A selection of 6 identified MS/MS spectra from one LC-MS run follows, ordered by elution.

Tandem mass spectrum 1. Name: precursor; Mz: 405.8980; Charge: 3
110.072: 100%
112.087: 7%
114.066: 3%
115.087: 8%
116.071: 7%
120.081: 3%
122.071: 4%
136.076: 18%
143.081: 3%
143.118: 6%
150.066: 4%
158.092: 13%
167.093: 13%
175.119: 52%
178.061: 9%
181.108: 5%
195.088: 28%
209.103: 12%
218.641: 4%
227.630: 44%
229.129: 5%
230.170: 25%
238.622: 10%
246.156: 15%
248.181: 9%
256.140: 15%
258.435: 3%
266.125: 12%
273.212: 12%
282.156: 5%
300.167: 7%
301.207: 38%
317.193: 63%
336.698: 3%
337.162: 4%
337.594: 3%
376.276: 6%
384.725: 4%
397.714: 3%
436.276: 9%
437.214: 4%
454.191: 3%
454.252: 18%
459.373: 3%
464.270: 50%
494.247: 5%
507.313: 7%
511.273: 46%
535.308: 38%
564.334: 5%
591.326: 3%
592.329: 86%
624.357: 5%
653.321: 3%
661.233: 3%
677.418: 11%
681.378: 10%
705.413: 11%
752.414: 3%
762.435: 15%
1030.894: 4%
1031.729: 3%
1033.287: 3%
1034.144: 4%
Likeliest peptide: [TMT6plex]-AYAGLGHAAR
Probability correct: 0.99
Theoretical neutral mass: 1214.6723 Da
Precursor neutral mass: 1214.672 Da
Explained peaks:
110.072: 100% (imm(H))
112.087: 7% (imm(R-NH3))
114.066: 3% (?)
115.087: 8% (internal AA-CO)
116.071: 7% (?)
120.081: 3% (?)
122.071: 4% (?)
136.076: 18% (imm(Y))
143.081: 3% (internal AA)
143.118: 6% (?)
150.066: 4% (?)
158.092: 13% (y1-NH3)
167.093: 13% (internal GH-CO)
175.119: 52% (y1)
178.061: 9% (?)
181.108: 5% (internal HA-CO)
195.088: 28% (internal GH)
209.103: 12% (internal HA)
218.641: 4% (?)
227.630: 44% (y4^2+)
229.129: 5% (y2-NH3)
230.170: 25% (intact tag)
238.622: 10% (?)
246.156: 15% (y2)
248.181: 9% (?)
256.140: 15% (y5^2+)
258.435: 3% (?)
266.125: 12% (internal GHA)
273.212: 12% (a1)
282.156: 5% (?)
300.167: 7% (y3-NH3)
301.207: 38% (b1)
317.193: 63% (y3)
336.698: 3% (?)
337.162: 4% (internal GHAA)
337.594: 3% (?)
376.276: 6% (?)
384.725: 4% (?)
397.714: 3% (?)
436.276: 9% (a2)
437.214: 4% (?)
454.191: 3% (?)
454.252: 18% (y4)
459.373: 3% (?)
464.270: 50% (b2)
494.247: 5% (y5-NH3)
507.313: 7% (a3)
511.273: 46% (y5)
535.308: 38% (b3)
564.334: 5% (a4)
591.326: 3% (?)
592.329: 86% (b4)
624.357: 5% (y6)
653.321: 3% (?)
661.233: 3% (?)
677.418: 11% (a5)
681.378: 10% (y7)
705.413: 11% (b5)
752.414: 3% (y8)
762.435: 15% (b6)
1030.894: 4% (?)
1031.729: 3% (?)
1033.287: 3% (?)
1034.144: 4% (?)

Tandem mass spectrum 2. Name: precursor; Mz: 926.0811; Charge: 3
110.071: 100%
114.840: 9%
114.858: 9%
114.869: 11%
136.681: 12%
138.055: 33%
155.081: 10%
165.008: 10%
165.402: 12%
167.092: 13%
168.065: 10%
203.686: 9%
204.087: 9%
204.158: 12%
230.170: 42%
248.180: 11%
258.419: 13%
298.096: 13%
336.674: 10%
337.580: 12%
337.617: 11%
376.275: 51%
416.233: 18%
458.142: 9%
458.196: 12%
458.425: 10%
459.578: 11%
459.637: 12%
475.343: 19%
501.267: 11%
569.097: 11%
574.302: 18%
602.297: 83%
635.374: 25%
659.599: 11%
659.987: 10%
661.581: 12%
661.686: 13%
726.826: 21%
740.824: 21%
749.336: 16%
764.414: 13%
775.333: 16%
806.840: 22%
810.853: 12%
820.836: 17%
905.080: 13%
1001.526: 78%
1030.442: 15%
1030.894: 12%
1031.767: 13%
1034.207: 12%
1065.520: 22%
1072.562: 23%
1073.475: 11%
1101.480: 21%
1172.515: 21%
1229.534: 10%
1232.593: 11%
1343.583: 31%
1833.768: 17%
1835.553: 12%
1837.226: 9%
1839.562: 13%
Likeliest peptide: [TMT6plex]-GEGEPC[Carbamidomethyl]GGGAAGGGHC[Carbamidomethyl]APGM[Oxidation]EC[Carbamidomethyl]VK[TMT6plex]
Probability correct: 0.98
Theoretical neutral mass: 2775.2239 Da
Precursor neutral mass: 2775.221 Da
Explained peaks:
110.071: 100% (imm(H))
114.840: 9% (?)
114.858: 9% (?)
114.869: 11% (?)
136.681: 12% (?)
138.055: 33% (?)
155.081: 10% (?)
165.008: 10% (?)
165.402: 12% (?)
167.092: 13% (?)
168.065: 10% (?)
203.686: 9% (?)
204.087: 9% (?)
204.158: 12% (?)
230.170: 42% (intact tag)
248.180: 11% (?)
258.419: 13% (?)
298.096: 13% (?)
336.674: 10% (?)
337.580: 12% (?)
337.617: 11% (?)
376.275: 51% (y1)
416.233: 18% (b2)
458.142: 9% (?)
458.196: 12% (?)
458.425: 10% (?)
459.578: 11% (?)
459.637: 12% (?)
475.343: 19% (y2)
501.267: 11% (?)
569.097: 11% (?)
574.302: 18% (a4)
602.297: 83% (b4)
635.374: 25% (y3)
659.599: 11% (?)
659.987: 10% (?)
661.581: 12% (?)
661.686: 13% (?)
726.826: 21% (?)
740.824: 21% (b15^2+)
749.336: 16% (?)
764.414: 13% (y4)
775.333: 16% (?)
806.840: 22% (?)
810.853: 12% (?)
820.836: 17% (b16^2+)
905.080: 13% (?)
1001.526: 78% (y7-CH4SO)
1030.442: 15% (b9)
1030.894: 12% (?)
1031.767: 13% (?)
1034.207: 12% (?)
1065.520: 22% (y7)
1072.562: 23% (y8-CH4SO)
1073.475: 11% (?)
1101.480: 21% (b10)
1172.515: 21% (b11)
1229.534: 10% (b12)
1232.593: 11% (y9-CH4SO)
1343.583: 31% (b14)
1833.768: 17% (?)
1835.553: 12% (?)
1837.226: 9% (?)
1839.562: 13% (?)

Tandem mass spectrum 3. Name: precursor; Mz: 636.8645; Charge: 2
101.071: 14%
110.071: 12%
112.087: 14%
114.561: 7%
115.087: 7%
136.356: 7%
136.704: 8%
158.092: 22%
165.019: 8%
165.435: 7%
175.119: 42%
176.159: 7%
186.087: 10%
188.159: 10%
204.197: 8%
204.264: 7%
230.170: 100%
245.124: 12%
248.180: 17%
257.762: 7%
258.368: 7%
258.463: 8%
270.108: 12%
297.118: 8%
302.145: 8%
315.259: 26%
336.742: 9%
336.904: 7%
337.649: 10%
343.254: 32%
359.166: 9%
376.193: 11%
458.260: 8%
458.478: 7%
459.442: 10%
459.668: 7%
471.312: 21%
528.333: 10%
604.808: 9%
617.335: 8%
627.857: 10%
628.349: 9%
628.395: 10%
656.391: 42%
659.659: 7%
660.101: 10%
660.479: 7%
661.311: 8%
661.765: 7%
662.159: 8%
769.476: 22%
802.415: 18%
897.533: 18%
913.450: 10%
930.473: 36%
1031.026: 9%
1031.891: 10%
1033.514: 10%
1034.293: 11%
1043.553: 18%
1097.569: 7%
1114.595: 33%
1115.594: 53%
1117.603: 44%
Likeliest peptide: [TMT6plex]-LQGQLQGGSR
Probability correct: 0.99
Theoretical neutral mass: 1271.7149 Da
Precursor neutral mass: 1271.714 Da
Explained peaks:
101.071: 14% (imm(Q))
110.071: 12% (?)
112.087: 14% (imm(R-NH3))
114.561: 7% (?)
115.087: 7% (?)
136.356: 7% (?)
136.704: 8% (?)
158.092: 22% (y1-NH3)
165.019: 8% (?)
165.435: 7% (?)
175.119: 42% (y1)
176.159: 7% (?)
186.087: 10% (?)
188.159: 10% (?)
204.197: 8% (?)
204.264: 7% (?)
230.170: 100% (intact tag)
245.124: 12% (y2-NH3)
248.180: 17% (?)
257.762: 7% (?)
258.368: 7% (?)
258.463: 8% (?)
270.108: 12% (?)
297.118: 8% (?)
302.145: 8% (y3-NH3)
315.259: 26% (a1)
336.742: 9% (?)
336.904: 7% (?)
337.649: 10% (?)
343.254: 32% (b1)
359.166: 9% (y4-NH3)
376.193: 11% (y4)
458.260: 8% (?)
458.478: 7% (?)
459.442: 10% (?)
459.668: 7% (?)
471.312: 21% (b2)
528.333: 10% (b3)
604.808: 9% (?)
617.335: 8% (y6)
627.857: 10% (parent-H2O^2+)
628.349: 9% (parent-NH3^2+)
628.395: 10% (a4)
656.391: 42% (b4)
659.659: 7% (?)
660.101: 10% (?)
660.479: 7% (?)
661.311: 8% (?)
661.765: 7% (?)
662.159: 8% (?)
769.476: 22% (b5)
802.415: 18% (y8)
897.533: 18% (b6)
913.450: 10% (y9-NH3)
930.473: 36% (y9)
1031.026: 9% (?)
1031.891: 10% (?)
1033.514: 10% (?)
1034.293: 11% (?)
1043.553: 18% (?)
1097.569: 7% (?)
1114.595: 33% (?)
1115.594: 53% (?)
1117.603: 44% (?)

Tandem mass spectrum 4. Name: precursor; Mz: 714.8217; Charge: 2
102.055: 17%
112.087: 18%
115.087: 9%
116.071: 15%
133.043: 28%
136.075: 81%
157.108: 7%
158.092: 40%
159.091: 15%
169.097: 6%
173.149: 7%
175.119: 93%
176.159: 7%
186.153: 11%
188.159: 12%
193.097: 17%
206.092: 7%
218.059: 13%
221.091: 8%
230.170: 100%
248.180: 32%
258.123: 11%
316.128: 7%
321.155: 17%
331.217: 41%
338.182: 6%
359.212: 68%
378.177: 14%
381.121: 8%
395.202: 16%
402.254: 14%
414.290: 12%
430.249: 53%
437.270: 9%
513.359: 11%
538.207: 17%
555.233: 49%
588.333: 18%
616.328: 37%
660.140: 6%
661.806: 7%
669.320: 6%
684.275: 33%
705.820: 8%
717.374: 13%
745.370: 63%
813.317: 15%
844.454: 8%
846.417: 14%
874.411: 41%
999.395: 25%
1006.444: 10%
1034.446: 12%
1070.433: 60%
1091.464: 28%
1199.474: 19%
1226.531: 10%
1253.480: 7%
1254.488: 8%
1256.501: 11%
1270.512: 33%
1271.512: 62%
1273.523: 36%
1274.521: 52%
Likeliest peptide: [TMT6plex]-EAWEEC[Carbamidomethyl]GYR
Probability correct: 0.99
Theoretical neutral mass: 1427.6343 Da
Precursor neutral mass: 1427.629 Da
Explained peaks:
102.055: 17% (imm(E))
112.087: 18% (imm(R-NH3))
115.087: 9% (?)
116.071: 15% (?)
133.043: 28% (imm(C(cam)))
136.075: 81% (imm(Y))
157.108: 7% (y1-H2O)
158.092: 40% (y1-NH3)
159.091: 15% (imm(W))
169.097: 6% (?)
173.149: 7% (?)
175.119: 93% (y1)
176.159: 7% (?)
186.153: 11% (?)
188.159: 12% (?)
193.097: 17% (internal GY-CO)
206.092: 7% (?)
218.059: 13% (internal C[Carbamidomethyl]G)
221.091: 8% (internal GY)
230.170: 100% (intact tag)
248.180: 32% (?)
258.123: 11% (internal AW)
316.128: 7% (internal WE)
321.155: 17% (y2-NH3)
331.217: 41% (a1)
338.182: 6% (y2)
359.212: 68% (b1)
378.177: 14% (y3-NH3)
381.121: 8% (internal C[Carbamidomethyl]GY)
395.202: 16% (y3)
402.254: 14% (a2)
414.290: 12% (?)
430.249: 53% (b2)
437.270: 9% (?)
513.359: 11% (?)
538.207: 17% (y4-NH3)
555.233: 49% (y4)
588.333: 18% (a3)
616.328: 37% (b3)
660.140: 6% (?)
661.806: 7% (?)
669.320: 6% (?)
684.275: 33% (y5)
705.820: 8% (parent-H2O^2+)
717.374: 13% (a4)
745.370: 63% (b4)
813.317: 15% (y6)
844.454: 8% (?)
846.417: 14% (a5)
874.411: 41% (b5)
999.395: 25% (y7)
1006.444: 10% (a6)
1034.446: 12% (b6)
1070.433: 60% (y8)
1091.464: 28% (b7)
1199.474: 19% (?)
1226.531: 10% (?)
1253.480: 7% (?)
1254.488: 8% (?)
1256.501: 11% (?)
1270.512: 33% (?)
1271.512: 62% (?)
1273.523: 36% (?)
1274.521: 52% (?)

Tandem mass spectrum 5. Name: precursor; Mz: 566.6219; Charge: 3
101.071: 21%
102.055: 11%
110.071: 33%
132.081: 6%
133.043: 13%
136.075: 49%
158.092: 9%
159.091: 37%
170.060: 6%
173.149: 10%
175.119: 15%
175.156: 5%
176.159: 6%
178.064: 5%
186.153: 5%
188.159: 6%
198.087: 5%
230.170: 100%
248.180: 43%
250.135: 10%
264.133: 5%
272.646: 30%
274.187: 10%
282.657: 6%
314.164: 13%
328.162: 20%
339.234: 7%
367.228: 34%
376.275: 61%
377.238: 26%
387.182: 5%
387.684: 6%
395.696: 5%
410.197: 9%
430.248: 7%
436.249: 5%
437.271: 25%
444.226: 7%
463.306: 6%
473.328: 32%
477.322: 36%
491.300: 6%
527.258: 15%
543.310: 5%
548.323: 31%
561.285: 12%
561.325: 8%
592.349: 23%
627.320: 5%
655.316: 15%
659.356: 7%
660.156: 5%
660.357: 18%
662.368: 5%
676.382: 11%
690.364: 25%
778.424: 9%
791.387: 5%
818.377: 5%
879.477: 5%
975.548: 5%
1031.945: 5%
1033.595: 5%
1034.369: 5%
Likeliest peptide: [TMT6plex]-FPSEM[Oxidation]NAQGDK[TMT6plex]
Probability correct: 0.95
Theoretical neutral mass: 1696.8496 Da
Precursor neutral mass: 1696.844 Da
Explained peaks:
101.071: 21% (imm(Q))
102.055: 11% (imm(E))
110.071: 33% (?)
132.081: 6% (?)
133.043: 13% (?)
136.075: 49% (?)
158.092: 9% (?)
159.091: 37% (?)
170.060: 6% (?)
173.149: 10% (?)
175.119: 15% (?)
175.156: 5% (?)
176.159: 6% (?)
178.064: 5% (?)
186.153: 5% (?)
188.159: 6% (?)
198.087: 5% (?)
230.170: 100% (intact tag)
248.180: 43% (?)
250.135: 10% (?)
264.133: 5% (?)
272.646: 30% (?)
274.187: 10% (?)
282.657: 6% (?)
314.164: 13% (?)
328.162: 20% (?)
339.234: 7% (?)
367.228: 34% (?)
376.275: 61% (y1)
377.238: 26% (b1)
387.182: 5% (?)
387.684: 6% (?)
395.696: 5% (?)
410.197: 9% (?)
430.248: 7% (?)
436.249: 5% (?)
437.271: 25% (?)
444.226: 7% (?)
463.306: 6% (?)
473.328: 32% (?)
477.322: 36% (?)
491.300: 6% (y2)
527.258: 15% (?)
543.310: 5% (b3-H2O)
548.323: 31% (y3)
561.285: 12% (?)
561.325: 8% (b3)
592.349: 23% (?)
627.320: 5% (?)
655.316: 15% (?)
659.356: 7% (y4-NH3)
660.156: 5% (?)
660.357: 18% (?)
662.368: 5% (a4)
676.382: 11% (y4)
690.364: 25% (b4)
778.424: 9% (?)
791.387: 5% (?)
818.377: 5% (?)
879.477: 5% (?)
975.548: 5% (?)
1031.945: 5% (?)
1033.595: 5% (?)
1034.369: 5% (?)
Likely also present: [TMT6plex]-HC[Carbamidomethyl]QYTWDTK[TMT6plex] [z=3] - y2 477.322, b2 527.258, y3 592.349, b3 655.316, y4 778.424, b4 818.377, y5 879.477

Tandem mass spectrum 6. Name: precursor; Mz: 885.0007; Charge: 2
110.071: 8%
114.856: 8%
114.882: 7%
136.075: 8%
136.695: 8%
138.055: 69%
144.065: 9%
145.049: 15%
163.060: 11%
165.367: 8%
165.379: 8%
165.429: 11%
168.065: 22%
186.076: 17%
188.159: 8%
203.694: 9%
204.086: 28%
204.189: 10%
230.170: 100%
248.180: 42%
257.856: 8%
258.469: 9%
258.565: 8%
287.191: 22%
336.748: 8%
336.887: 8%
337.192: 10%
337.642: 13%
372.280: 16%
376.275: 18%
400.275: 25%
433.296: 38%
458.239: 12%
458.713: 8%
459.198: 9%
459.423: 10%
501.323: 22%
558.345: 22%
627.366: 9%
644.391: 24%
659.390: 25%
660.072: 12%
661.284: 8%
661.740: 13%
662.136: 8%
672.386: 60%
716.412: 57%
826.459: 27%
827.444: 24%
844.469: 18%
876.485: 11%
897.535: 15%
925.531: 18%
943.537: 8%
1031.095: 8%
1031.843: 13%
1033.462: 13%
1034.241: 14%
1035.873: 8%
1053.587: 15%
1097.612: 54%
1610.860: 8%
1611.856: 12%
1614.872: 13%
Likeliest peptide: [TMT6plex]-GLTGNPGVQGPEGK[TMT6plex]
Probability correct: 0.99
Theoretical neutral mass: 1767.9885 Da
Precursor neutral mass: 1767.987 Da
Explained peaks:
110.071: 8% (?)
114.856: 8% (?)
114.882: 7% (?)
136.075: 8% (?)
136.695: 8% (?)
138.055: 69% (?)
144.065: 9% (?)
145.049: 15% (?)
163.060: 11% (?)
165.367: 8% (?)
165.379: 8% (?)
165.429: 11% (?)
168.065: 22% (?)
186.076: 17% (?)
188.159: 8% (?)
203.694: 9% (?)
204.086: 28% (?)
204.189: 10% (?)
230.170: 100% (intact tag)
248.180: 42% (?)
257.856: 8% (?)
258.469: 9% (?)
258.565: 8% (?)
287.191: 22% (b1)
336.748: 8% (?)
336.887: 8% (?)
337.192: 10% (?)
337.642: 13% (?)
372.280: 16% (a2)
376.275: 18% (y1)
400.275: 25% (b2)
433.296: 38% (y2)
458.239: 12% (?)
458.713: 8% (?)
459.198: 9% (?)
459.423: 10% (?)
501.323: 22% (b3)
558.345: 22% (b4)
627.366: 9% (?)
644.391: 24% (a5)
659.390: 25% (y4)
660.072: 12% (?)
661.284: 8% (?)
661.740: 13% (?)
662.136: 8% (?)
672.386: 60% (b5)
716.412: 57% (y5)
826.459: 27% (b7)
827.444: 24% (y6-NH3)
844.469: 18% (y6)
876.485: 11% (parent-NH3^2+)
897.535: 15% (a8)
925.531: 18% (b8)
943.537: 8% (y7)
1031.095: 8% (?)
1031.843: 13% (?)
1033.462: 13% (?)
1034.241: 14% (?)
1035.873: 8% (?)
1053.587: 15% (b9)
1097.612: 54% (y9)
1610.860: 8% (?)
1611.856: 12% (?)
1614.872: 13% (?)

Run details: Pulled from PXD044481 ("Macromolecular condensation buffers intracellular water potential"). The sample originates from Mus musculus. The sample: material: primary lung fibroblasts; tmt channels: control, hypoosmotic, hyperosmotic, low temperature, high temperature (duplicates) mixed in one run. Protease for the digest: trypsin. Spectra were acquired by HCD fragmentation; the instrument was Q Exactive.